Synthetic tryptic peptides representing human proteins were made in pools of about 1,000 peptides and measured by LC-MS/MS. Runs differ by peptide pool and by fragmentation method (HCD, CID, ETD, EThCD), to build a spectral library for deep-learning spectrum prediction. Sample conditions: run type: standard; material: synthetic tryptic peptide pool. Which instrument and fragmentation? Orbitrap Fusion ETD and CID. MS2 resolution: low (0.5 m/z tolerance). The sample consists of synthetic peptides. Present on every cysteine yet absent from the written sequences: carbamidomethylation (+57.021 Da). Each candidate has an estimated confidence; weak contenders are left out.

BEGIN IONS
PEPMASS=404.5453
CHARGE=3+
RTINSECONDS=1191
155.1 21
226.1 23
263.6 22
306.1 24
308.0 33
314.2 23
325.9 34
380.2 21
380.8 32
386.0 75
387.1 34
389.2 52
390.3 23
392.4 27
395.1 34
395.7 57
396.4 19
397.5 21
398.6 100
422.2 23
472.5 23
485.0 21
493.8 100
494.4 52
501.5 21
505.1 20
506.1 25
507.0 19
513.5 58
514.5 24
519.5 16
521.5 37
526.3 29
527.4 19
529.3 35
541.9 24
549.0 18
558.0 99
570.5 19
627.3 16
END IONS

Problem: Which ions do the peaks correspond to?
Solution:
| m/z | ion |
|---|---|
| 389.2 | y3 |
| 526.3 | y4 |
| 627.3 | y5 |
| 314.2 | y5++ |
| 395.7 | y6++ |
| 493.8 | y8++ |
| 529.3 | y9++ |
| 558.0 | y10++ |
| 155.1 | b2 |
| 226.1 | b3 |
| 422.2 | b5 |
| 519.5 | b10++ |
| 398.6 | prec-H2O+++ |

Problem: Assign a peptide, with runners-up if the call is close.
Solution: PGAPVYTHVDR
Match confidence: confident, 99%

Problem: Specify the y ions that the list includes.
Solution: y3, y4, y5, y6, y8, y9 and y10.